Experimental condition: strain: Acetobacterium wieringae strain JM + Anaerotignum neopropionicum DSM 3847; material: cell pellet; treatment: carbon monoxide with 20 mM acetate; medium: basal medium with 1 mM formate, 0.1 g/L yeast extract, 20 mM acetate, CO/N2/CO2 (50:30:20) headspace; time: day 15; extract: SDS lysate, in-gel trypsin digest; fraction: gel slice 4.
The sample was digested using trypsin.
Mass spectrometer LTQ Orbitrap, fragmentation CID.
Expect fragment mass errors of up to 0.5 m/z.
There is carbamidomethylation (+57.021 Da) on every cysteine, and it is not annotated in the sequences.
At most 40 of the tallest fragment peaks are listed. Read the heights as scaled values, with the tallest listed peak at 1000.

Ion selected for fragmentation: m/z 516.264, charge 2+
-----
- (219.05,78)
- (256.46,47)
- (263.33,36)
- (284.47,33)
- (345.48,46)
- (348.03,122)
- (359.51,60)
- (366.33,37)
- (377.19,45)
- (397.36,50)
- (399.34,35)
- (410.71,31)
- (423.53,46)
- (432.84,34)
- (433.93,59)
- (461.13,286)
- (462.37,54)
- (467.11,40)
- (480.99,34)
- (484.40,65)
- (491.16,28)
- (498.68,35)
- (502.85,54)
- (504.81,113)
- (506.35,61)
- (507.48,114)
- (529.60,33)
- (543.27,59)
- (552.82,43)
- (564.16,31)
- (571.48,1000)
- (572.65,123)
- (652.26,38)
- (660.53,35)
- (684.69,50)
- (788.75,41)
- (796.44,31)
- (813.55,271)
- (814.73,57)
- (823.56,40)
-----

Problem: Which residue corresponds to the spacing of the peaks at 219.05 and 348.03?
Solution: The spacing comes out at 128.98. That corresponds to glutamate (E), residue mass 129.04.

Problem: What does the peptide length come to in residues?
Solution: Residue count: 9.

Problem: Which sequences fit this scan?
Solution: {"AM(+15.99)EIPDAIR": "99%"}

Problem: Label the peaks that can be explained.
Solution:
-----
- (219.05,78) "b2"
- (256.46,47) "n/a"
- (263.33,36) "n/a"
- (284.47,33) "n/a"
- (345.48,46) "n/a"
- (348.03,122) "b3"
- (359.51,60) "y3"
- (366.33,37) "n/a"
- (377.19,45) "n/a"
- (397.36,50) "n/a"
- (399.34,35) "n/a"
- (410.71,31) "n/a"
- (423.53,46) "n/a"
- (432.84,34) "n/a"
- (433.93,59) "n/a"
- (461.13,286) "b4"
- (462.37,54) "n/a"
- (467.11,40) "n/a"
- (480.99,34) "n/a"
- (484.40,65) "n/a"
- (491.16,28) "n/a"
- (498.68,35) "n/a"
- (502.85,54) "n/a"
- (504.81,113) "n/a"
- (506.35,61) "n/a"
- (507.48,114) "precursor-H2O 2+"
- (529.60,33) "n/a"
- (543.27,59) "n/a"
- (552.82,43) "n/a"
- (564.16,31) "n/a"
- (571.48,1000) "y5"
- (572.65,123) "y5 13C"
- (652.26,38) "n/a"
- (660.53,35) "n/a"
- (684.69,50) "n/a"
- (788.75,41) "n/a"
- (796.44,31) "y7-NH3"
- (813.55,271) "y7"
- (814.73,57) "y7 13C"
- (823.56,40) "n/a"
-----

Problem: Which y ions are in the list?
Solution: y3, y5 and y7.